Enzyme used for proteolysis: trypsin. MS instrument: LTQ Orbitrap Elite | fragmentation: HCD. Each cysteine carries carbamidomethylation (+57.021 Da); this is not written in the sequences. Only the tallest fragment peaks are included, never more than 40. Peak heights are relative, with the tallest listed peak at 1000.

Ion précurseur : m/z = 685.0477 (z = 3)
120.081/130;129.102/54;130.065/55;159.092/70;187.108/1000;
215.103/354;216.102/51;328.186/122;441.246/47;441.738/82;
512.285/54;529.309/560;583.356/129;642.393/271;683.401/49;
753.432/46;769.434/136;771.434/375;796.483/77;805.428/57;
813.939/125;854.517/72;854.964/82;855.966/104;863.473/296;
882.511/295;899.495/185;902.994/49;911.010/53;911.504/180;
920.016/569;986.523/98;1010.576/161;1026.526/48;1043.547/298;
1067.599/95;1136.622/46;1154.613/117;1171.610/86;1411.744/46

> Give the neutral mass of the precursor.
By the relation M = (m/z − 1.00728) × 3, M is 2052.121 Da.

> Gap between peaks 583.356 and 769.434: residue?
The spacing of 186.078 matches tryptophan (W), whose residue mass is 186.079.

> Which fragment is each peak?
y1-H2O+ 129.102
immonium W 159.092
a2+ 187.108
b2+ 215.103
b3+ 328.186
y7-H2O++ 441.246
y7-NH3++ 441.738
y4-NH3+ 512.285
y4+ 529.309
b5+ 583.356
y5+ 642.393
y6-H2O+ 753.432
b6+ 769.434
y6+ 771.434
y13-NH3++ 805.428
y13++ 813.939
y14-NH3++ 854.964
y14++ 863.473
b7+ 882.511
y7+ 899.495
y15-H2O++ 911.010
y15-NH3++ 911.504
y15++ 920.016
y8+ 986.523
b8+ 1010.576
y9-NH3+ 1026.526
y9+ 1043.547
b9+ 1067.599
b10-H2O+ 1136.622
y10+ 1171.610
b12+ 1411.744

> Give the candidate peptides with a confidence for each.
DVLVRWLQGSQELPREK
Assignment confidence: 99%
Runners-up: none close

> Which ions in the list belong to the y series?
y4, y5, y6, y7, y8, y9, y10, y13, y14 and y15.

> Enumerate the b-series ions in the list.
b2, b3, b5, b6, b7, b8, b9 and b12.